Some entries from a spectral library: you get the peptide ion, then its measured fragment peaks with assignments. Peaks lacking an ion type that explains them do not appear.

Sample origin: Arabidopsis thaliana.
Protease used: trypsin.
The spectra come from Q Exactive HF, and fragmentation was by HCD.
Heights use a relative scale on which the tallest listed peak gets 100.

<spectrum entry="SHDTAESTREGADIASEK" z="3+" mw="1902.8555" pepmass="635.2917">
<mzs>147.113 197.104 225.098 258.145 276.156 340.126 363.187 606.282 629.291 632.312 679.283 696.837 732.354 735.824 771.346 782.877 805.859 831.387 840.390</mzs>
<intensities>51 23 89 22 10 22 16 39 23 11 34 11 18 10 10 41 10 24 100</intensities>
<ann>"y1" "a2" "b2" "y2-H2O" "y2" "b3" "y3" "y17^3" "prec-H2O^3" "y12^2" "b13^2" "y13^2" "y14^2" "b14^2" "b15^2" "y15^2" "b16-H2O^2" "y16-H2O^2" "y16^2"</ann>
</spectrum>
Reliability: firm, 99%

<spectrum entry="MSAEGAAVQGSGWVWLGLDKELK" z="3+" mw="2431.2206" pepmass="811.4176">
<mzs>147.113 159.091 191.085 200.103 201.069 219.080 242.150 258.108 260.198 272.107 290.117 299.172 517.336 632.367 727.450 794.433 802.473 858.469 907.990 915.564 943.520 1007.547 1101.638 1200.706 1443.808 1587.855</mzs>
<intensities>29 100 30 29 31 29 24 21 25 58 22 21 25 26 18 23 85 35 26 42 24 31 87 41 19 37</intensities>
<ann>"y1" "Imm-W" "a2" "internal GAA" "b2-H2O" "b2" "internal AAV" "internal AEG" "y2" "b3-H2O" "b3" "internal AVQ" "y4" "y5" "y6-H2O" "y14^2" "y7" "y15^2" "y16^2" "y8" "y17^2" "y19^2" "y9" "y10" "y12" "y14"</ann>
</spectrum>
Reliability: firm, 99%

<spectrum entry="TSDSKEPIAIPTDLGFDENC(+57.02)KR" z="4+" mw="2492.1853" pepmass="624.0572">
<mzs>161.092 171.076 171.113 175.119 181.097 183.149 189.087 199.108 211.144 217.081 282.181 286.103 286.139 296.125 304.113 314.135 344.664 353.669 373.173 391.145 411.178 427.220 429.714 460.202 463.241 465.232 484.238 484.557 484.713 513.227 519.241 569.769 577.290 627.281 630.272 631.304 648.283 668.795 669.300 677.807 706.330 717.329 726.333 745.334 782.873 821.357 828.412 858.422 901.462 911.446 929.457 968.424 1008.416 1025.446 1042.540 1138.531 1253.559 1354.604 1451.665</mzs>
<intensities>10 2 14 10 3 6 12 8 3 4 6 2 2 9 2 33 3 2 6 2 3 8 2 3 3 5 4 26 6 12 3 17 8 21 6 3 17 3 3 27 16 8 100 9 4 20 3 10 6 9 54 16 3 49 9 15 17 8 6</intensities>
<ann>"a2" "b2-H2O" "internal LG" "y1" "internal PT-H2O" "internal PI-CO" "b2" "internal PT" "internal PI" "internal TD" "internal PIA" "b3-H2O" "internal DLG" "internal PTD-H2O" "b3" "internal PTD" "y5-H2O^2" "y5^2" "b7^2" "b4" "y6^2" "internal IPTD" "b8^2" "internal DSKE" "y3" "b9^2" "internal PTDLG" "y12^3" "y7^2" "y8^2" "b5" "y9^2" "y4" "y10^2" "b6-H2O" "internal PTDLGF" "b6" "y11-H2O^2" "y11-NH3^2" "y11^2" "y5" "y12-H2O^2" "y12^2" "b7" "y13^2" "y6" "b16-NH3^2" "b8" "a9" "b9-H2O" "b9" "y7" "y8-NH3" "y8" "b10" "y9" "y10" "y11" "y12"</ann>
</spectrum>
Reliability: firm, 99%

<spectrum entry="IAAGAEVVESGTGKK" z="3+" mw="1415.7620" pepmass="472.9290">
<mzs>147.113 157.134 185.129 200.103 258.108 271.139 275.209 329.145 332.229 344.685 357.178 433.278 490.299 513.266 572.801 577.333 612.338 616.828 652.346 688.363 706.373 805.443 904.510 1015.546 1033.552 1161.614</mzs>
<intensities>21 43 42 42 25 13 5 27 10 5 10 11 16 10 11 54 9 11 12 24 81 100 60 5 27 12</intensities>
<ann>"y1" "a2" "b2" "internal AAG" "internal GAE" "internal AAGA" "y2" "internal AGAE" "y3" "y7-H2O^2" "internal GAEV" "y4" "y5" "b6" "y12-NH3^2" "y6" "b7" "y13^2" "y14^2" "y7-H2O" "y7" "y8" "y9" "y10-H2O" "y10" "y12"</ann>
</spectrum>
Reliability: firm, 99%

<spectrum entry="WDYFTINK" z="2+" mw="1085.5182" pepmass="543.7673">
<mzs>147.113 159.092 243.145 244.130 261.156 274.119 302.114 374.240 394.175 412.187 426.165 475.288 527.211 535.255 622.361 785.418 900.447</mzs>
<intensities>23 100 5 15 51 4 18 18 9 9 7 25 7 4 24 25 30</intensities>
<ann>"y1" "Imm-W" "y2-H2O" "y2-NH3" "y2" "a2" "b2" "y3" "internal YFT-H2O" "internal YFT" "internal DYF" "y4" "internal DYFT" "prec-NH3^2" "y5" "y6" "y7"</ann>
</spectrum>
Reliability: firm, 99%